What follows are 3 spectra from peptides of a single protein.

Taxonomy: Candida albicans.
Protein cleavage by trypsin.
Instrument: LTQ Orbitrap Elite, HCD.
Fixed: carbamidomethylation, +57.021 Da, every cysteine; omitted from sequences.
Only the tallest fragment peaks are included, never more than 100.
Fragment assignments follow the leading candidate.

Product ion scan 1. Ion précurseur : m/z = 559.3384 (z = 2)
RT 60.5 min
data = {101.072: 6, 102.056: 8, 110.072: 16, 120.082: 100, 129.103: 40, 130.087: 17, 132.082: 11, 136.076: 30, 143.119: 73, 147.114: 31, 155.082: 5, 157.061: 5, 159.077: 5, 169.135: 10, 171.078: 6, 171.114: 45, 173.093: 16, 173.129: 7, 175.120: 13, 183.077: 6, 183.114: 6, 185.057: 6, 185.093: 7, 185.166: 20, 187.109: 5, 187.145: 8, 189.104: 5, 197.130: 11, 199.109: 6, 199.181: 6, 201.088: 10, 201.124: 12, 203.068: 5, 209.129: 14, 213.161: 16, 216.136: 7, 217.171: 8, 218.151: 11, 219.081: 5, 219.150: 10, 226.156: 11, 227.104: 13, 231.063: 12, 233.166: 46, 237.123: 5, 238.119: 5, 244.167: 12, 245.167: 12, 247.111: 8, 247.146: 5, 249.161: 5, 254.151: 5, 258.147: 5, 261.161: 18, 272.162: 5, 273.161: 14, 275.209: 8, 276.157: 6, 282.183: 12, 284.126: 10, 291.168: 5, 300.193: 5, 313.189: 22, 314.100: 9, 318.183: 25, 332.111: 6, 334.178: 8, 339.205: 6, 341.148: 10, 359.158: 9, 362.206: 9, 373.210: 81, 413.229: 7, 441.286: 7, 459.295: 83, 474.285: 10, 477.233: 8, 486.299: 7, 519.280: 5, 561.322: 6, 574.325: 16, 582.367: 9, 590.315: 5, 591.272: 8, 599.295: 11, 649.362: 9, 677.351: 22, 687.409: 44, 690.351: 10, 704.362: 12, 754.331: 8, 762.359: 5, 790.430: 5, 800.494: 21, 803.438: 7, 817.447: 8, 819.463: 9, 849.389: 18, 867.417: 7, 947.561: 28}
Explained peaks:
- 147.114: y1
- 275.209: y2
- 459.295: y4
- 574.325: y5
- 687.409: y6
- 800.494: y7
- 947.561: y8
- 474.285: y8²⁺
- 171.114: b2
- 318.183: b3
- 129.103: y1-H2O
- 130.087: y1-NH3
- 441.286: y4-H2O
- 143.119: a2
- 313.189: int PSK
- 120.082: imm. F
Assignment: AVFIIDPSKK
Reliability: very high, 99%

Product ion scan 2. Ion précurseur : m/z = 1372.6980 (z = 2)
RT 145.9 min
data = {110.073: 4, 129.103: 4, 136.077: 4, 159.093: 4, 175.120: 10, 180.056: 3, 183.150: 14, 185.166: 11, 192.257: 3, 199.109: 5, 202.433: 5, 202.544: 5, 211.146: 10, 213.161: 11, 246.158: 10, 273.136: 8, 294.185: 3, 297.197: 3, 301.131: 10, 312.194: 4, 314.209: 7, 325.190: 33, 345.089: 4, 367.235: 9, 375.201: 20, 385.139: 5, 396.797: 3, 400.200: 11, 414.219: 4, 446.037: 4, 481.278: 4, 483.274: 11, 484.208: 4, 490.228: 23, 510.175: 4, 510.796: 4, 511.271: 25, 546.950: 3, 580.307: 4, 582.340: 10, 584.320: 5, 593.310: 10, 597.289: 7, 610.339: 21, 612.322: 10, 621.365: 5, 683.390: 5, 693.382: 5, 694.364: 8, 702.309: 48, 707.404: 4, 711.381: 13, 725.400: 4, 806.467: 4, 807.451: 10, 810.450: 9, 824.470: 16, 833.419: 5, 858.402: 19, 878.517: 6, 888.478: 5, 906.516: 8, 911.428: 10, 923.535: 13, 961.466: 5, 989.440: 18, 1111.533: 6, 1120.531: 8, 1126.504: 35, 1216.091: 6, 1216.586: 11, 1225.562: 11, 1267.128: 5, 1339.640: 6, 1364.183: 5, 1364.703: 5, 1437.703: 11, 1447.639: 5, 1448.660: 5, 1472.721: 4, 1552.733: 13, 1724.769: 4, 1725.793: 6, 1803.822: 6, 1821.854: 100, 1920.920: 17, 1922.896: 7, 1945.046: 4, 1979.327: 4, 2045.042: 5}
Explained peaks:
- 175.120: y1
- 246.158: y2
- 375.201: y3
- 490.228: y4
- 702.309: y6
- 858.402: y8
- 989.440: y9
- 1126.504: y10
- 1225.562: y11
- 1437.703: y13
- 1552.733: y14
- 1821.854: y17
- 911.428: y17²⁺
- 1920.920: y18
- 1216.091: y22²⁺
- 213.161: b2
- 314.209: b3
- 824.470: b7
- 923.535: b8
- 1803.822: y17-H2O
- 621.365: b6-NH3
- 806.467: b7-H2O
- 807.451: b7-NH3
- 906.516: b8-NH3
- 185.166: a2
- 1364.183: precursor-NH3²⁺
- 183.150: int PI-CO
- 199.109: int TP
- 211.146: int PI
- 273.136: int NW-CO
- 294.185: int ITP-H2O
- 301.131: int NW
- 312.194: int ITP
- 325.190: int PIN
- 385.139: int PGDD
- 400.200: int NWV
- 484.208: int PGDDV
- 511.271: int PINW
- 597.289: int PGDDVL
- 610.339: int PINWV
- 110.073: imm. H
- 159.093: imm. W
- 1216.586: y22²⁺+i
Assignment: VITPINWVPGDDVLVHMGVPDDEAR
Reliability: very high, 99%

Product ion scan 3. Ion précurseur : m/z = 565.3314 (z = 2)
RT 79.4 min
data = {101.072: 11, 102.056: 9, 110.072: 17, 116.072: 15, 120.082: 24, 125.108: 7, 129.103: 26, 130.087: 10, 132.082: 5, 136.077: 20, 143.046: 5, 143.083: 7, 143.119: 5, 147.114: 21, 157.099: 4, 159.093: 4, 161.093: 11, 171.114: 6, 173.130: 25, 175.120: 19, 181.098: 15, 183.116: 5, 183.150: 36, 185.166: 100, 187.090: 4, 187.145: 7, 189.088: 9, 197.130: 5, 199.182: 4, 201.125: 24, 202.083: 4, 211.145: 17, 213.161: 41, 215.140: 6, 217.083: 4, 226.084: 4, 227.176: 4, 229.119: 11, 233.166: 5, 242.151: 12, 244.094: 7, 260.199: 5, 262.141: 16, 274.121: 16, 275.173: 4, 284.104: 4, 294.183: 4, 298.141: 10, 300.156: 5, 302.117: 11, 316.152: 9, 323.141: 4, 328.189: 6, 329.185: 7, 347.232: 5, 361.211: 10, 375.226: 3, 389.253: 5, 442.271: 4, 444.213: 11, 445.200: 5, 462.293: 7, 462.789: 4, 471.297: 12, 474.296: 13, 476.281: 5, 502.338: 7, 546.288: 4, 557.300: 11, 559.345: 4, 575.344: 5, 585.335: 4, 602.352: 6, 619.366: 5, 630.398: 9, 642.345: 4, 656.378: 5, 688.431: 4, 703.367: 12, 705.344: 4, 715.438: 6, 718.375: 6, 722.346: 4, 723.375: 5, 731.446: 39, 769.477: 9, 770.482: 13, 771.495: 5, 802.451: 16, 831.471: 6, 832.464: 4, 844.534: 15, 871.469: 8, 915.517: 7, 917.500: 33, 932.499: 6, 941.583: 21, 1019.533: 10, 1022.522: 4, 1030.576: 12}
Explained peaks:
- 147.114: y1
- 262.141: y2
- 361.211: y3
- 474.296: y4
- 602.352: y5
- 715.438: y6
- 917.500: y8
- 1030.576: y9
- 213.161: b2
- 328.189: b3
- 129.103: y1-H2O
- 130.087: y1-NH3
- 185.166: a2
- 298.141: int LDS-H2O
- 316.152: int LDS
- 329.185: int SLQ
- 442.271: int SLQL
- 444.213: int DSLQ
- 101.072: imm. Q
Assignment: VLDSLQLVDK
Reliability: very high, 99%

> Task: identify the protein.
Thioredoxin peroxidase (PRX1, Q5A5A0).

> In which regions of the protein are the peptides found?
AVFIIDPSKK (154-163), VLDSLQLVDK (184-193), VITPINWVPGDDVLVHMGVPDDEAR (196-220).

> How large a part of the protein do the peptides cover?
19% of the sequence (45 out of 243 residues).